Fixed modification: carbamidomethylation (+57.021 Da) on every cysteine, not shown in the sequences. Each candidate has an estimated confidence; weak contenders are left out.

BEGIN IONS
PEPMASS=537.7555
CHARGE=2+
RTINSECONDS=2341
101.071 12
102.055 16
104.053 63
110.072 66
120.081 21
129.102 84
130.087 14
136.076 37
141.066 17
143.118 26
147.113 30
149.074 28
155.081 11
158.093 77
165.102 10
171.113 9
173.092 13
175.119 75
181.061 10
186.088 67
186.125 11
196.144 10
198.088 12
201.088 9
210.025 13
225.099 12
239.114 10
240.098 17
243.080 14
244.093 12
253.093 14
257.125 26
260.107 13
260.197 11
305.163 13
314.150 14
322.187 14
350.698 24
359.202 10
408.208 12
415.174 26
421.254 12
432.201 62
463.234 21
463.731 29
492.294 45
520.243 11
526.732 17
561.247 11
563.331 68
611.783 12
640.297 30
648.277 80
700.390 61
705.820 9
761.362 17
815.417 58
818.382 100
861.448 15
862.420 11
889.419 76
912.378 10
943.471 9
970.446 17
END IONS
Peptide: NAAGLSEPCR
Certainty: 0.99
Modifications: only the fixed ones; From protein: non-specific serine/threonine protein kinase (DPMN_000993, A0A9D4MKL8); Position in protein: 2272-2281; Order not fixed by the main ion series: N1-A2, P8-C9
Labelled peaks: [(175.119, "y1+"), (432.201, "y3+"), (561.247, "y4+"), (648.277, "y5+"), (761.362, "y6+"), (818.382, "y7+"), (889.419, "y8+"), (186.088, "b2+"), (257.125, "b3+"), (314.150, "b4+"), (415.174, "y3-NH3+"), (239.114, "b3-H2O+"), (240.098, "b3-NH3+"), (158.093, "a2+"), (102.055, "imm(E)")]

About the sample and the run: Derived from Dreissena rostriformis bugensis. Quagga mussels (Dreissena bugensis) were exposed for nine days to microplastic particles of polyamide, polyethylene terephthalate, polystyrene or polylactic acid, or to ground mussel shell as a natural particle control. Behaviour, antioxidant enzyme activity and the digestive gland proteome were compared between exposure groups. The sample: material: digestive gland. The proteins had been digested by trypsin. Which instrument? Q Exactive HF-X.